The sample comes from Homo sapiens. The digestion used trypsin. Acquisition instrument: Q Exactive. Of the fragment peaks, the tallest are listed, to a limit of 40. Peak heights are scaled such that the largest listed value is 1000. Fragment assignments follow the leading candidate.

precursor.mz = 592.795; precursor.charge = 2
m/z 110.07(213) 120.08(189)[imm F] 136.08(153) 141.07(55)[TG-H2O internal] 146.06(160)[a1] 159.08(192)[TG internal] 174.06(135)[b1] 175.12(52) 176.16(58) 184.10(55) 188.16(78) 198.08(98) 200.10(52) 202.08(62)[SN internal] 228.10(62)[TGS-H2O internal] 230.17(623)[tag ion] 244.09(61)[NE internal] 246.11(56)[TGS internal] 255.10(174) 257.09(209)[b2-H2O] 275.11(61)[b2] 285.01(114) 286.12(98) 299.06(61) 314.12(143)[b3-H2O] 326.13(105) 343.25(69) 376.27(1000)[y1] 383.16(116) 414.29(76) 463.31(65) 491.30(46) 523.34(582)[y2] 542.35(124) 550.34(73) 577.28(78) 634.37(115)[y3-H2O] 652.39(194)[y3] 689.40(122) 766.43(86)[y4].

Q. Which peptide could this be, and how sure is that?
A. [+42.0106]-MTGSNEFK[+229.1629], 99%

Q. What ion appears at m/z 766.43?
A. The ion y4 gives the peak at m/z 766.43; it corresponds to the last 4 residues (NEFK), charge 1+.

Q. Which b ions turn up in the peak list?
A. b1 and b2.